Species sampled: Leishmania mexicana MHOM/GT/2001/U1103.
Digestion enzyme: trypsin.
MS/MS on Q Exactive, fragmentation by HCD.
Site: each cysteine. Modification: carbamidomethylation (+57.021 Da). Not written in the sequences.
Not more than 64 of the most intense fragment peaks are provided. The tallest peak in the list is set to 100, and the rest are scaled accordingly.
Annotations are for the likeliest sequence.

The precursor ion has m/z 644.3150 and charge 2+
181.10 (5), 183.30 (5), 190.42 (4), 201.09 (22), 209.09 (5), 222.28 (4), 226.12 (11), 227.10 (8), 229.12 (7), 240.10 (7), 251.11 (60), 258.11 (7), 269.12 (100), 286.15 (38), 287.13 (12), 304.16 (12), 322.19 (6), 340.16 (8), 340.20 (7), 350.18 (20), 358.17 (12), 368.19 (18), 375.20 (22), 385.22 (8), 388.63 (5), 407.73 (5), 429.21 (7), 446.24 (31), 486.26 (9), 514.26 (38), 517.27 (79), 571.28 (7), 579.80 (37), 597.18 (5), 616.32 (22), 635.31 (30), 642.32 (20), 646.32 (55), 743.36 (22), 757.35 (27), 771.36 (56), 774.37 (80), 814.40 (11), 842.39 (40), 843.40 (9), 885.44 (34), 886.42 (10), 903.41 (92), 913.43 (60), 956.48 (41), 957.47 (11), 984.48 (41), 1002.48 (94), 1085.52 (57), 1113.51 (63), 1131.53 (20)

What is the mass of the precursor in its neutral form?
(m/z − 1.00728) × 2 = 1286.615 Da.

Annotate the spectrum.
  304.16 y2 +ER
  375.20 y3 +A
  446.24 y4 +A
  517.27 y5 +A
  646.32 y6 +E
  774.37 y7 +Q
  903.41 y8 +E
  1002.48 y9 +V
  579.80 y10++ +R
  286.15 b2 +ER
  385.22 b3 +V
  514.26 b4 +E
  642.32 b5 +Q
  771.36 b6 +E
  913.43 b8 +AA
  984.48 b9 +A
  1113.51 b10 +E
  287.13 y2-NH3
  358.17 y3-NH3
  429.21 y4-NH3
  757.35 y7-NH3
  571.28 y10-NH3++
  269.12 b2-NH3
  368.19 b3-NH3
  486.26 a4
  743.36 a6
  885.44 a8
  956.48 a9
  1085.52 a10
  635.31 precursor-H2O++
  201.09 int. EA
  229.12 int. VE
  240.10 int. EQ-H2O
  258.11 int. EQ

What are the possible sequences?
ERVEQEAAAER
Conf.: 90%

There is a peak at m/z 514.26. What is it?
m/z 514.26 is due to b4, that is, the first 4 residues (ERVE), charge 1+.